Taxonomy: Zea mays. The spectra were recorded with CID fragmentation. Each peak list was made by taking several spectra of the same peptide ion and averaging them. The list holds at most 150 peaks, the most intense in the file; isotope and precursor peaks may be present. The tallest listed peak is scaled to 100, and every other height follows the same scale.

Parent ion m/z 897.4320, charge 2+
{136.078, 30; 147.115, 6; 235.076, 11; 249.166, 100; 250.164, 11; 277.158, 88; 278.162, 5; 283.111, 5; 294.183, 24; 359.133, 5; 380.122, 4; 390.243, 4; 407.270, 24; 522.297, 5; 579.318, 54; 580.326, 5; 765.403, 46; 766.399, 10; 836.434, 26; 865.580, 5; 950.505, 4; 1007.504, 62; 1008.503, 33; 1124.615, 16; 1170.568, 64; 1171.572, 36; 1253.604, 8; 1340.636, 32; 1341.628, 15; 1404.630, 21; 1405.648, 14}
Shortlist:
1) YLLSM(+15.99)YGNAWGDLFK (very high, 99%)
Mods: oxidation on M5; Chemical formula: C85H120N18O23S; Theoretical neutral mass: 1792.8494 Da; Share of listed intensity explained: 94%; Residues the ladder does not order: Y1-L2, S4-M5, G7-N8
Fragment annotation: 136.08 imm Y, 147.12 y1, 235.08 SM(+15.99) internal, 249.17 a2, 277.16 b2, 278.16 b2 isotope, 294.18 y2, 359.13 WGD internal, 390.24 b3, 407.27 y3, 522.30 y4, 579.32 y5, 580.33 y5 isotope, 765.40 y6, 766.40 y6 isotope, 836.43 y7, 1007.50 y9, 1008.50 y9 isotope, 1170.57 y10, 1171.57 y10 isotope, 1253.60 y11-CH4SO, 1340.64 y12-CH4SO, 1341.63 y12-CH4SO isotope, 1404.63 y12, 1405.65 y12 isotope